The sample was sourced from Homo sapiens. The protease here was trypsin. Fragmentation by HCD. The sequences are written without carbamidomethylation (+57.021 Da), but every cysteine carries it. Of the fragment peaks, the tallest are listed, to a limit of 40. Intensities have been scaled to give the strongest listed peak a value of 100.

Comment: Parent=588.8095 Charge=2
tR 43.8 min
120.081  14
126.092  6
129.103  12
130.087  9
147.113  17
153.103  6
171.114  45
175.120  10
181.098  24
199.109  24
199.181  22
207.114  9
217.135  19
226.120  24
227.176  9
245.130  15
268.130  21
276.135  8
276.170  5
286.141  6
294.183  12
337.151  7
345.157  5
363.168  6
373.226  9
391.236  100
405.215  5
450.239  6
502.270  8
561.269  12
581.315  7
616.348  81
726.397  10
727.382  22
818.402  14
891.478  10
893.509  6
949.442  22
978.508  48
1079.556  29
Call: PTSFQPQPFK
Chance of being right: 0.99
Mods: none
Calculated mass: 1175.5975 Da
Explained intensity: 81%
Cleavages seen: 7 of 9
Source protein: Nucleolar protein 6 (NOL6, Q9H6R4)
Organism: Homo sapiens
Stretches of unproven order: F4-Q5, P6-Q7
Annotated peaks: 391.236 y3, 616.348 y5, 978.508 y8, 171.114 a2, 1079.556 y9, 199.109 b2, 181.098 b2-H2O, 226.120 QP internal, 727.382 y6-NH3, 268.130 b3-H2O, 217.135 PF-CO internal, 147.113 y1, 245.130 PF internal, 120.081 imm. F, 294.183 y2, 129.103 y1-H2O, 561.269 b5, 891.478 y7, 130.087 y1-NH3, 373.226 y3-H2O, 502.270 y4-NH3, 276.135 FQ internal, 363.168 SFQ internal, 286.141 b3, 276.170 y2-H2O, 345.157 SFQ-H2O internal